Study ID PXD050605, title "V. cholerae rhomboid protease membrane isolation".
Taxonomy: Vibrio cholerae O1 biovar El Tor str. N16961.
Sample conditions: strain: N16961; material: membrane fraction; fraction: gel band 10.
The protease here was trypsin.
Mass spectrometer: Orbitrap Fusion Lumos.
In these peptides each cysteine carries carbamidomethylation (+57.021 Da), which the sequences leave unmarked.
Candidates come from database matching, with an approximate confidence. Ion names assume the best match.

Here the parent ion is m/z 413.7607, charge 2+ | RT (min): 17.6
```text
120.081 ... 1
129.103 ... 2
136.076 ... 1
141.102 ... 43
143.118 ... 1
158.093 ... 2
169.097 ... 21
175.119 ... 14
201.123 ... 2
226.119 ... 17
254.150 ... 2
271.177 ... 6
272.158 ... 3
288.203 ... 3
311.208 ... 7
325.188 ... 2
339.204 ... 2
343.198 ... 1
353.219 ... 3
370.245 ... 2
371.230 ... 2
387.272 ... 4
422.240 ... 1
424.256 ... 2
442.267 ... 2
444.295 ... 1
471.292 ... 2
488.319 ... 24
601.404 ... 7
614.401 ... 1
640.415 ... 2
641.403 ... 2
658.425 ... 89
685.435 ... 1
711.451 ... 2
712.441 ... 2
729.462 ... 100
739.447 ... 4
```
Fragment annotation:
| m/z | ion |
|---|---|
| 141.10 | a_2 |
| 158.09 | y_1-NH3 |
| 169.10 | b_2 |
| 175.12 | y_1 |
| 201.12 | int. TV |
| 226.12 | b_3 |
| 271.18 | y_2-NH3 |
| 288.20 | y_2 |
| 311.21 | a_4 |
| 339.20 | b_4 |
| 343.20 | int. AGLT |
| 370.25 | y_3-NH3 |
| 371.23 | int. GLTV |
| 387.27 | y_3 |
| 422.24 | b_5-H2O |
| 471.29 | y_4-NH3 |
| 488.32 | y_4 |
| 601.40 | y_5 |
| 640.42 | y_6-H2O |
| 641.40 | y_6-NH3 |
| 658.43 | y_6 |
| 711.45 | y_7-H2O |
| 712.44 | y_7-NH3 |
| 729.46 | y_7 |
Proposed peptide: PAGLTVLR
Confidence: high
Mods: none
Precursor error: -0.5 ppm
Bonds covered: 7 of 7
Protein match: FixG-related protein (VC_0036, Q9KVV3)
Order taken from the database: none